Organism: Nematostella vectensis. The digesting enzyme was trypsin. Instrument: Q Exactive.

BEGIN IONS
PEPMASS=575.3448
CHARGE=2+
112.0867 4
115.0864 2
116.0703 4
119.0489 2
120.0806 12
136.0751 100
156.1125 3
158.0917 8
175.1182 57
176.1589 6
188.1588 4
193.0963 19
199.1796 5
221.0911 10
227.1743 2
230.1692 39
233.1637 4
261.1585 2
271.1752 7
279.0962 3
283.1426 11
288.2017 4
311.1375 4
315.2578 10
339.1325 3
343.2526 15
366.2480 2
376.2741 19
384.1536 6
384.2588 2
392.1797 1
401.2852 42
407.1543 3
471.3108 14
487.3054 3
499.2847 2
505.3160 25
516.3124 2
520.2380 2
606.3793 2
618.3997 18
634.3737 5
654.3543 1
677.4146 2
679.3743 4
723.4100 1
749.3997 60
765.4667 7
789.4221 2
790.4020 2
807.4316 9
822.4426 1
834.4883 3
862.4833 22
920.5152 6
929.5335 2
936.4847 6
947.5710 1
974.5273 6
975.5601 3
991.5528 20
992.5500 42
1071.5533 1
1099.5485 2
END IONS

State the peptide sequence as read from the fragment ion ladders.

With m/z 575.3448 and charge 2+, the precursor has a neutral mass of 1148.675 Da.

Take water plus a proton (19.018) as the start and read the y series from the C-terminus:
y1 175.1182: +156.1004 = R
y2 288.2017: +113.0835 = L/I
y3 401.2852: +113.0835 = L/I
y4 516.3124: +115.0272 = D
y5 679.3743: +163.0619 = Y
y6 807.4316: +128.0573 = Q
Going from the last y ion to the whole peptide (MH+): 342.25 = L/I with the terminal +229.16

Series: b; read from: N-terminus; start: a proton (1.007):
b1 343.2526: +342.2453 = L/I with the terminal +229.16
b2 471.3108: +128.0582 = Q
b3 634.3737: +163.0629 = Y
b4 749.3997: +115.0260 = D
b5 862.4833: +113.0836 = L/I
b6 975.5601: +113.0768 = L/I
Last b ion to MH+ minus water: 156.11 = R

Peptide match (tmt)-IQYDLIR; calc. mass 1148.676 Da. The masses do not tell L from I, so that choice is not read from the ladders.

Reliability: 99%
Annotation: 175.1182 is y(1); 288.2017 is y(2); 401.2852 is y(3); 516.3124 is y(4); 679.3743 is y(5); 807.4316 is y(6); 343.2526 is b(1); 471.3108 is b(2); 634.3737 is b(3); 749.3997 is b(4); 862.4833 is b(5); 975.5601 is b(6); 158.0917 is y(1)-NH3; 271.1752 is y(2)-NH3; 384.2588 is y(3)-NH3; 499.2847 is y(4)-NH3; 789.4221 is y(6)-H2O; 790.4020 is y(6)-NH3; 315.2578 is a(1); 606.3793 is a(3); 834.4883 is a(5); 947.5710 is a(6); 199.1796 is int. LI-CO; 227.1743 is int. LI; 279.0962 is int. YD; 392.1797 is int. YDL; 407.1543 is int. QYD; 520.2380 is int. QYDL; 112.0867 is immonium R-NH3; 136.0751 is immonium Y; 230.1692 is tag ion